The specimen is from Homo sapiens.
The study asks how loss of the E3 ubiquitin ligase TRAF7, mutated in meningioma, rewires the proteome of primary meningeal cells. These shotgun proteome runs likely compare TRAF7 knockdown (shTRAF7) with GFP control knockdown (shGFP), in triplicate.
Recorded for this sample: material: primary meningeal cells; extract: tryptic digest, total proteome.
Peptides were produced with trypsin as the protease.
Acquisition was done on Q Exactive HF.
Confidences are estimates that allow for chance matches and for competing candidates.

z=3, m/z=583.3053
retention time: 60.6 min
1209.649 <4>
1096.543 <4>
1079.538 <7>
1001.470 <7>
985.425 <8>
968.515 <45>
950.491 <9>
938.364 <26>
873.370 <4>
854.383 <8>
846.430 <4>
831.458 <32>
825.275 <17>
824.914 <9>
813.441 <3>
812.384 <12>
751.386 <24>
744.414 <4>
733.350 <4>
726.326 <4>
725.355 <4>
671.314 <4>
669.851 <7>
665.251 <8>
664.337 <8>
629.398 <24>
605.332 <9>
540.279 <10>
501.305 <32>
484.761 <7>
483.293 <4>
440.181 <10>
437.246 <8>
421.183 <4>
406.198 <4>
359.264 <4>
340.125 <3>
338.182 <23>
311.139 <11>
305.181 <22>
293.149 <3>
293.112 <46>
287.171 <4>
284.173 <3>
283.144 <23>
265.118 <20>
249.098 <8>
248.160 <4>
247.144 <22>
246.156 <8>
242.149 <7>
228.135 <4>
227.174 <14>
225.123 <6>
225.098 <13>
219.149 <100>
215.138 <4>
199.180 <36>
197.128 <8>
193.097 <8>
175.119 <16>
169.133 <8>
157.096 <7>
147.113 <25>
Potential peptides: {"VFYELQHSDKPVGTK": "confident, 99%"}
PTMs: none
Monoisotopic mass: 1746.8941 Da
Precursor mass error: -0.0 ppm
Intensity explained: 66%
Bonds covered: 11 of 14
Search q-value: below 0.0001
Organism: Homo sapiens
Measured neutral mass: 1746.894 Da
Matched peaks: {"a2": 219.149, "internal YE": 293.112, "y9": 968.515, "y5": 501.305, "y8": 831.458, "y1": 147.113, "y13++": 751.386, "y6": 629.398, "internal FY-CO": 283.144, "b2": 247.144, "y3": 305.181, "internal YE-CO": 265.118, "internal HS": 225.098, "internal FY": 311.139, "internal FYE": 440.181, "y10-NH3++": 540.279, "y14++": 824.914, "y11++": 605.332, "internal PV-CO": 169.133, "internal PV": 197.128, "y12++": 669.851, "y5-H2O++": 242.149, "internal VG": 157.096, "y10-NH3": 1079.538, "y9++": 484.761, "internal YEL": 406.198, "y2": 248.160, "y11": 1209.649, "y5-H2O": 483.293, "y3-H2O": 287.171, "y8-H2O": 813.441, "internal HSD": 340.125}